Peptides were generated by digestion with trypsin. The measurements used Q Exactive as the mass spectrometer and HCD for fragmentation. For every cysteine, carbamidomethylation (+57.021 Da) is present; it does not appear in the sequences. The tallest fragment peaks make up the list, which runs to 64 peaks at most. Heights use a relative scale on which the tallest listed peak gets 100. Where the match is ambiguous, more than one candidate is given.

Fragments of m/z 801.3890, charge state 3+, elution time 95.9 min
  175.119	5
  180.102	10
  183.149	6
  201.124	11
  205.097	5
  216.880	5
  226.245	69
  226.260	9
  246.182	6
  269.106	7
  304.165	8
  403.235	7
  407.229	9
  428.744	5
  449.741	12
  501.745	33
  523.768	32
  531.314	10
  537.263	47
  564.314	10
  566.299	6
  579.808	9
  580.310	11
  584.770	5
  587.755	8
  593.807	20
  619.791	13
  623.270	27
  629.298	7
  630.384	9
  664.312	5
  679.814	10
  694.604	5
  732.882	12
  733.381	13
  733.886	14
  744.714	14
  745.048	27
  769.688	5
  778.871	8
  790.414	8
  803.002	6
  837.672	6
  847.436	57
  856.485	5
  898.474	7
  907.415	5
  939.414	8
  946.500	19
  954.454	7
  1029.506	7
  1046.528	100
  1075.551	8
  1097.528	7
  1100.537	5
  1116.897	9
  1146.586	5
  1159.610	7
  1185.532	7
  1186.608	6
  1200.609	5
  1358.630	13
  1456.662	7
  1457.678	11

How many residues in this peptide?
It contains 24 residues.

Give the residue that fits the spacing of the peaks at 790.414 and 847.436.
The match is glycine (G): gap 57.022, residue mass 57.021.

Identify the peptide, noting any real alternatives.
* FGVVYSDSVSGSAAEVGCVGEVVK (99%)

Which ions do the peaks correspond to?
b(2) = 205.097, y(2) = 246.182, b(3) = 304.165, b(4) = 403.235, y(5) = 531.314, b(5) = 566.299, y(6) = 630.384, y(7) = 790.414, y(8) = 847.436, y(9) = 946.500, b(9) = 954.454, y(10) = 1075.551, y(11) = 1146.586, b(15) = 1456.662, b(15) isotope = 1457.678

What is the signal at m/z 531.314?
m/z 531.314 is due to y(5), that is, the last 5 residues (GEVVK), charge 1+.

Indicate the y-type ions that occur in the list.
y2, y5, y6, y7, y8, y9, y10 and y11.

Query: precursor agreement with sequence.
Calculation gives m/z 801.3897, hence an error of -0.8 ppm.

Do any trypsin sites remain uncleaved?
No missed cleavages.